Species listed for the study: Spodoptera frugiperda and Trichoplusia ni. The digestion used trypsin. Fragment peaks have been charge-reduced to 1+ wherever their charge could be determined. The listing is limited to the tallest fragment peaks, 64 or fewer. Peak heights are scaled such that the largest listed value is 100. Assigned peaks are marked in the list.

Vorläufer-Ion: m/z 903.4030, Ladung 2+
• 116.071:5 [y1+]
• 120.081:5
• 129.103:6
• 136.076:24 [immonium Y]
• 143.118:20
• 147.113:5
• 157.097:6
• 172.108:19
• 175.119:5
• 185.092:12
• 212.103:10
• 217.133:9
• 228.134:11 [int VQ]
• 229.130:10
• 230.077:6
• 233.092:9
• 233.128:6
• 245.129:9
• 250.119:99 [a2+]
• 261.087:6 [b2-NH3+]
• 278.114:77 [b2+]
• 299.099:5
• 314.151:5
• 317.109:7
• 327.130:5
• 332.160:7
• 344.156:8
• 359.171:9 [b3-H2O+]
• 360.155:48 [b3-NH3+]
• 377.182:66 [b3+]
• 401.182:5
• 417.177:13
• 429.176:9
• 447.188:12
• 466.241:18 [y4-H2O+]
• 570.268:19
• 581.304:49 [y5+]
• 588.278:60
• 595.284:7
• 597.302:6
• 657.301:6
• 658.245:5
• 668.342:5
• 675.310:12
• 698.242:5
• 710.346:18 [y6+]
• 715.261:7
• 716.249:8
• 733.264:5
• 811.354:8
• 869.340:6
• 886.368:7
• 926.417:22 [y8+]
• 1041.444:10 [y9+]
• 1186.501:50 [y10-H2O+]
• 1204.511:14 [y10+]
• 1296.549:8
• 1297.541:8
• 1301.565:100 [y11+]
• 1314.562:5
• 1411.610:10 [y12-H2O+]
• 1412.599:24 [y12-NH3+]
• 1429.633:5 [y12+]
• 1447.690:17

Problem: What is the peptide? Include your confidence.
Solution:
- NYVQPYDTDEPRPDP, 0.99

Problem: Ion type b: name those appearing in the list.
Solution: b2 and b3.

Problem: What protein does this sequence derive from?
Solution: Protein cereblon (LOC118271106, A0A9R0D722, Spodoptera frugiperda), residues 425 to 439.